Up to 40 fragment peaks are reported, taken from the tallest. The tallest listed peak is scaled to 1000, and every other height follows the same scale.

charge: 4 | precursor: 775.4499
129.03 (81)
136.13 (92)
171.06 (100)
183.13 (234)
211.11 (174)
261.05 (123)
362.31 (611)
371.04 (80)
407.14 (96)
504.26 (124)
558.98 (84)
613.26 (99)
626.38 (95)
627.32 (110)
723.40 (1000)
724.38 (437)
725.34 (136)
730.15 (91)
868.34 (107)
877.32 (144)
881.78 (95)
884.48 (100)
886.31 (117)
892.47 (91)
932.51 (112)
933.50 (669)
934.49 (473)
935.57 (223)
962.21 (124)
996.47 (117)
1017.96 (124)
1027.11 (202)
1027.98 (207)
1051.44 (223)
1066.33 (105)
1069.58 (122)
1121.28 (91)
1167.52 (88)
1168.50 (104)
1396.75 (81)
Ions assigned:
* 129.03 = y1-H2O
* 171.06 = b2
* 362.31 = y7²⁺
* 558.98 = b6
* 626.38 = y6
* 723.40 = y7
* 724.38 = y7 13C
* 868.34 = b9-H2O
* 886.31 = b9
* 933.50 = y9
* 934.49 = y9 13C
* 1017.96 = b20-H2O²⁺
* 1027.11 = b20²⁺
* 1167.52 = b12-NH3
Ranked matches:
#1 LGGTTELVDIGKQKLPDGTEIPLPPVILGK, 0.90
Mods: none | Chemical formula: C141H240N34O43 | Calculated mass: 3097.7639 Da | Matched intensity: 56% | Measured neutral mass: 3097.770 Da | Order not fixed by the main ion series: L1-G2, G3-E6, L7-D9, I10-E20, P22-L23, P25-K30

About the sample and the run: The material is from Xenopus laevis. Experimental condition: material: egg extract; extract: biotinylated H3.3 N-terminal tail peptide pull-down, streptavidin beads. The peptides result from digestion with trypsin. The instrument in this experiment was Orbitrap Fusion; ions were fragmented by HCD. MS2 resolution: low (0.5 m/z tolerance).